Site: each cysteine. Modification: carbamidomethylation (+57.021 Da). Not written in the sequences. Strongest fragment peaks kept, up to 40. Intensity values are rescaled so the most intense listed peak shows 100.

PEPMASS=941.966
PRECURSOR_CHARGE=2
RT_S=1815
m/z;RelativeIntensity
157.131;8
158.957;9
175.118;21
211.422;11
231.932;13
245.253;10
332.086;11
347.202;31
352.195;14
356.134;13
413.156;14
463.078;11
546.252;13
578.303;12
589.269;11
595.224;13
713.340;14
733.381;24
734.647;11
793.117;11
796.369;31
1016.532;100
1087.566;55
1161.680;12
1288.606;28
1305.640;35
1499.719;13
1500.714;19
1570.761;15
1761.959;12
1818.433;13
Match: ALQAGHW[Dioxidation]APSVGLTDATR (0.40) / anything else (0.60)
Ions assigned: y1 175.12 | y3 347.20 | y7 733.38 | y10 1016.53 | y11 1087.57 | y12 1305.64 | y14 1499.72 | y15 1570.76 | b6 578.30 | b7 796.37 | y5-NH3 546.25 | y12-NH3 1288.61 | y13-NH3^2 713.34 | a2 157.13 | int HW[Dioxidation] 356.13 | int GHW[Dioxidation] 413.16 | y14 isotope 1500.71

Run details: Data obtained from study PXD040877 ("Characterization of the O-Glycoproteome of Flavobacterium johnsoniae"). Species: Flavobacterium johnsoniae UW101. Cells fractionated into membrane, soluble and culture fluid; SDS-PAGE, 12 gel bands excised, in-gel trypsin digestion; label-free LC-MS/MS on Orbitrap Fusion Lumos. Experimental condition: strain: UW101; material: soluble fraction; extract: SDS-PAGE gel bands, trypsin digest. Protein cleavage by trypsin. The mass spectrometer was Orbitrap Fusion Lumos.